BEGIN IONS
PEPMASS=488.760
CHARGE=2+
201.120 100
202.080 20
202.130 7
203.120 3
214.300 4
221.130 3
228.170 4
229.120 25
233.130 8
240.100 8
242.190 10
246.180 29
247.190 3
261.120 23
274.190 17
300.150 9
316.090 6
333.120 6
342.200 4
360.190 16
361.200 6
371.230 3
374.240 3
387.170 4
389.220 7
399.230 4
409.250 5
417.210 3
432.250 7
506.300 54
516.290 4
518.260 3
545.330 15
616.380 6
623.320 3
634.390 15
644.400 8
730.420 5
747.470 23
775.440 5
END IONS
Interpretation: SNMVIADVK (0.99)
Matched intensity: 21% | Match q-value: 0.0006 | Observed mass: 975.505 Da | Order not shown by the fragments: S1-N2, A6-D7, V8-K9
Fragment assignments:
246.180: y2+
202.080: b2+
545.330: y5+
644.400: y6+
432.250: y4+
316.090: b3-NH3+
333.120: b3+
775.440: y7+
228.170: y2-H2O+

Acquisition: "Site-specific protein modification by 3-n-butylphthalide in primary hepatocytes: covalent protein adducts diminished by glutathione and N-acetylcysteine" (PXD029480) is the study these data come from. The sample originates from Rattus norvegicus. Protease used: trypsin. Instrument used: Q Exactive HF-X.